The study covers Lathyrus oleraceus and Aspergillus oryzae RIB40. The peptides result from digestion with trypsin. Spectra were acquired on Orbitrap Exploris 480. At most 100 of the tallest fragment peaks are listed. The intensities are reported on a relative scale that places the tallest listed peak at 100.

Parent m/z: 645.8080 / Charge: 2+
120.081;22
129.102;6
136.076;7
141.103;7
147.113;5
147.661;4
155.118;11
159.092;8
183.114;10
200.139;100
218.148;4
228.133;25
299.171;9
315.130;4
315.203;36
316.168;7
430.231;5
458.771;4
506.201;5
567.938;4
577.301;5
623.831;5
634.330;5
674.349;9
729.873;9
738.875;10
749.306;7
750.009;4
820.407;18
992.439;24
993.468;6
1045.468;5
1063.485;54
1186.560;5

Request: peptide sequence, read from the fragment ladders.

Precursor (2+) at m/z 645.8080: neutral mass 1289.601 Da.

Start at 19.018 (water plus a proton) and follow the y series from the C-terminus:
y1 147.113: +128.095 = K
y2 218.148: +71.035 = A
y3 315.203: +97.055 = P
y4 430.231: +115.028 = D
y5 577.301: +147.070 = F
y6 634.330: +57.029 = G
y7 820.407: +186.077 = W
y9 992.439: +172.032 = possibly D + G (order not shown)
y10 1063.485: +71.046 = A
Last y ion to MH+: 227.12 = possibly A + R, or L/I + N, or Q + V (order not shown)

b ladder (N-terminus first), start = proton (1.007):
b2 228.133: +227.126 = possibly A + R, or L/I + N, or Q + V (order not shown)
b3 299.171: +71.038 = A

Together the steps give [227.126 Da]A[172.032 Da]WGFDPAK, with each open stretch written as its mass.

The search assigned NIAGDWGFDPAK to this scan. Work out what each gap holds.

227.126 = NI (calculated 227.127)
172.032 = GD (calculated 172.048)
Its calculated mass is 1289.604 Da, and the precursor gives 1289.601.

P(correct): 99%
Fragment assignments: 120.081 imm. F; 129.102 y(1)-H2O; 147.113 y(1); 159.092 imm. W; 200.139 a(2); 218.148 y(2); 228.133 b(2); 299.171 b(3); 315.203 y(3); 430.231 y(4); 506.201 int. DWGF; 577.301 y(5); 634.330 y(6); 820.407 y(7); 992.439 y(9); 1045.468 y(10)-H2O; 1063.485 y(10)